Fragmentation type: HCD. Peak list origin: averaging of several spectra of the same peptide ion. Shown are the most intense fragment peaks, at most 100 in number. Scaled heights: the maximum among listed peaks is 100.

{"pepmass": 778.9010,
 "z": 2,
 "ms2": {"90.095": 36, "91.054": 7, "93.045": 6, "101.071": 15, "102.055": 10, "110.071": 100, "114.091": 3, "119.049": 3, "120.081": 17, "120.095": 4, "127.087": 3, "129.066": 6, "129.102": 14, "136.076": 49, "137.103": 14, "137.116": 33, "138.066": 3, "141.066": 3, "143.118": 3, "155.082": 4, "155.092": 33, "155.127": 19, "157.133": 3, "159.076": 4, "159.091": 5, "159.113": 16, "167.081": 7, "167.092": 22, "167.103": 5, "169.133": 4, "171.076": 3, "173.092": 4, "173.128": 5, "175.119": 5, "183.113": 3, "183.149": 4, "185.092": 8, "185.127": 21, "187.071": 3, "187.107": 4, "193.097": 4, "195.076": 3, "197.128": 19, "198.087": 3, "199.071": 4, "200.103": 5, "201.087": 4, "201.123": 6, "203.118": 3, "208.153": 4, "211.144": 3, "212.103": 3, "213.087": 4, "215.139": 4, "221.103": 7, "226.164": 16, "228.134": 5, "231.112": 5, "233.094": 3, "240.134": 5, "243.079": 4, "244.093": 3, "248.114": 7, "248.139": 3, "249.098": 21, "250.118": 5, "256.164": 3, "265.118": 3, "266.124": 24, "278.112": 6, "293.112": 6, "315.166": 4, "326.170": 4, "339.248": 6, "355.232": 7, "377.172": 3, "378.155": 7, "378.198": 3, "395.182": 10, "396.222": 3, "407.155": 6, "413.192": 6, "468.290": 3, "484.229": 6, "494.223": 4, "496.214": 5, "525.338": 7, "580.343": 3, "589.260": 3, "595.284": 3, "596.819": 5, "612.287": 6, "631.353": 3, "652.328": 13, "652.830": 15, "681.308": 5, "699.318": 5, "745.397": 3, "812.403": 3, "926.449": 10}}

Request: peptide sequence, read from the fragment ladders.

Neutral mass 1555.787 Da (precursor m/z 778.9010, 2+).

Starting from water plus a proton (19.018), the y series reads from the C-terminus:
y1 155.127: +136.109 = K(+8.01)
y2 226.164: +71.037 = A
y3 339.248: +113.084 = L/I
y4 468.290: +129.042 = E
y5 631.353: +163.063 = Y
y6 745.397: +114.044 = N
The last y ion falls 811.40 short of MH+, which corresponds to an unread stretch

With a proton (1.007) as the starting point, the b ladder from the N-terminus reads:
b2 266.124: +265.117 = a gap that may be H + Q (this step gives no order)
b3 413.192: +147.068 = F
b4 484.229: +71.037 = A
b5 612.287: +128.058 = Q
b6 699.318: +87.031 = S
b7 812.403: +113.085 = L/I
b8 926.449: +114.046 = N

Putting the steps together: {265.117}FAQSLNYELAK[Label:13C(6)15N(2)]. This is not a full sequence. Each L may be isoleucine.

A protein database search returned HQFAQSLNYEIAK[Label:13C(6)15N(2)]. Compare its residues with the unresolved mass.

HQ weighs 265.117, for the gap of 265.117.
The whole peptide comes to 1555.787 Da, against 1555.787 measured.

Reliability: almost certain
Peak assignments:
y1 155.127
y2 226.164
y3 339.248
y4 468.290
y5 631.353
y6 745.397
b2 266.124
b3 413.192
b4 484.229
b5 612.287
b6 699.318
b7 812.403
b8 926.449
y1-H2O 137.116
y2-H2O 208.153
b2-H2O 248.114
b2-NH3 249.098
b3-H2O 395.182
b6-H2O 681.308
SLN internal 315.166
NYE internal 407.155
imm(Q) 101.071
imm(E) 102.055
imm(H) 110.071
imm(F) 120.081
imm(Y) 136.076